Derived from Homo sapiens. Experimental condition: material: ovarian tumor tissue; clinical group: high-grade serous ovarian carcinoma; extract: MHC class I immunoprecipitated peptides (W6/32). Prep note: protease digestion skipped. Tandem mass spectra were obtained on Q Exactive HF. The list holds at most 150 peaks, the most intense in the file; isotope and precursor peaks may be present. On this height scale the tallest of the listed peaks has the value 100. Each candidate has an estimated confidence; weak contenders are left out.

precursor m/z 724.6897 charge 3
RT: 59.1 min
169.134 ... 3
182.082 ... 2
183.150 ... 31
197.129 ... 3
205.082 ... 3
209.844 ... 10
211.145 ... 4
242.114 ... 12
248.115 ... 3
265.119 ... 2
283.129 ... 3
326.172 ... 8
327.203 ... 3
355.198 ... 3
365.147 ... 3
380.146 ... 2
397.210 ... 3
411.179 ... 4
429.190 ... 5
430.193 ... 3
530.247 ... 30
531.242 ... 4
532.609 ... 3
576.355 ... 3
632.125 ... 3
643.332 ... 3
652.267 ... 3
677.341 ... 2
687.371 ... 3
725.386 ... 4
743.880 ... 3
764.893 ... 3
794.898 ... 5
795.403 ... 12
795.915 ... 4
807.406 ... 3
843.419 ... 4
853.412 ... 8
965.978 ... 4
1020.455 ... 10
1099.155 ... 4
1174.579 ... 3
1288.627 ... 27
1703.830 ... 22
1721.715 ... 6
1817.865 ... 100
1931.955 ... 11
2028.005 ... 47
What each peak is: 205.082 = y2 +AD, 530.247 = y5 +PVE, 643.332 = y6 +I, 794.898 = y14^2+, 1703.830 = y15 +D, 1817.865 = y16 +N, 965.978 = y17^2+ +I, 2028.005 = y18 +P, 242.114 = b3 +SGP, 355.198 = b4 +I, 843.419 = y15-18^2+, 327.203 = a4, 169.134 = int(PV-28), 183.150 = int(PI-28), 197.129 = int(PV), 211.145 = int(PI), 326.172 = int(PVE), 397.210 = int(PVEA)
Matches:
- SGPINDTDANPRYKIPVEAD | 90%
Mods: none | Calculated mass: 2171.0495 Da | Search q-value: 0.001 | Protein: Caspase-7 (CASP7, P55210) | Residues: 199-218 | Species: Homo sapiens | Order taken from the database: S1-G2, T7-K14, P16-E18, A19-D20